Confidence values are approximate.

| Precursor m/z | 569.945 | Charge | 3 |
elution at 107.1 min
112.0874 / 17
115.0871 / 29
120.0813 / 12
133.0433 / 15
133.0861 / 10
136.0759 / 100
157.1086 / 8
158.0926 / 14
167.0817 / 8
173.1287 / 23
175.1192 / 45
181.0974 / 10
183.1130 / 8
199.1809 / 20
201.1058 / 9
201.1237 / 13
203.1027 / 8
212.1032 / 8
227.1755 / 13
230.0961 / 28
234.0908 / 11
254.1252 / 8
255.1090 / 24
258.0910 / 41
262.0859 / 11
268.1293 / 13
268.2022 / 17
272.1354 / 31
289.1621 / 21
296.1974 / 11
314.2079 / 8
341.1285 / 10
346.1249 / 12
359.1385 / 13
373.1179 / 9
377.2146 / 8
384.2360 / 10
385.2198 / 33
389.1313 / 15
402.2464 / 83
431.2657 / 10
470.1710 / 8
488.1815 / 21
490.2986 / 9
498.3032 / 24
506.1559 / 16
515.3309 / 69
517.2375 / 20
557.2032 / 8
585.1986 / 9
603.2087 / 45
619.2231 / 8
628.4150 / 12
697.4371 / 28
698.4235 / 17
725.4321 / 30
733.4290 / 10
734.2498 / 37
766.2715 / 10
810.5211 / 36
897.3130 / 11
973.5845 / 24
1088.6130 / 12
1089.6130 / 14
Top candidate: no peptide assigned
Precursor neutral mass: 1706.813 Da

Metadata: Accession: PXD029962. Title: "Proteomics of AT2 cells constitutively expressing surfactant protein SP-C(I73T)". Sample source (organism): Mus musculus. The enzyme used for digestion was trypsin. The instrument was Q Exactive HF, and the fragmentation method was HCD.